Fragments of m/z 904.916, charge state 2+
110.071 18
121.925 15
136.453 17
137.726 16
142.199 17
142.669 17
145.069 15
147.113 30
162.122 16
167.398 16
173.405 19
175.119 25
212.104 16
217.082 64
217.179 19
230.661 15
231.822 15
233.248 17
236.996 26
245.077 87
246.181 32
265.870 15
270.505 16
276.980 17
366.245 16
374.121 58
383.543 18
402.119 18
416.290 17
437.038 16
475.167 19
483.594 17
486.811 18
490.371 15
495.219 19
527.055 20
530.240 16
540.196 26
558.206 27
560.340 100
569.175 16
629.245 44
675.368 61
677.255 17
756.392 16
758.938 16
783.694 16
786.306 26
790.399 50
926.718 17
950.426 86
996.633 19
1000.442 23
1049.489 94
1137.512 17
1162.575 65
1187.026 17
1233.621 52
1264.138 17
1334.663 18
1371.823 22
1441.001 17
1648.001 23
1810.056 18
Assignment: DEETTALVC[+57.0215]DN[+0.9840]GSGLVK (99%)
Mods: carbamidomethylation on C9 and deamidation on N11
Elemental formula: C73H121N19O32S
Source protein: Actin, alpha cardiac muscle 1 (ACTC1, P68032)
Protein positions: 4-20
Organism: Homo sapiens
Fragment ions: 147.11 = y1+, 217.08 = a2+, 245.08 = b2+, 246.18 = y2+, 374.12 = b3+, 416.29 = y4+, 475.17 = b4+, 558.21 = b5-H2O+, 560.34 = y6+, 629.25 = b6-H2O+, 675.37 = y7+, 790.40 = y8+, 950.43 = y9+, 1049.49 = y10+, 1162.58 = y11+, 1233.62 = y12+, 1334.66 = y13+

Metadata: The sample material stems from Homo sapiens. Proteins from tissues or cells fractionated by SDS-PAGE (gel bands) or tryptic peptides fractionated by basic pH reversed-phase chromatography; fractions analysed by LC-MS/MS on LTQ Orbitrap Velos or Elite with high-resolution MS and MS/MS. Conditions of this sample: clinical group: histologically normal; time: adult; material: heart; extract: basic reversed-phase peptide fractionation; method: basic reversed-phase fractionation, LTQ Orbitrap Elite; fraction: 19. Ions fragmented via HCD.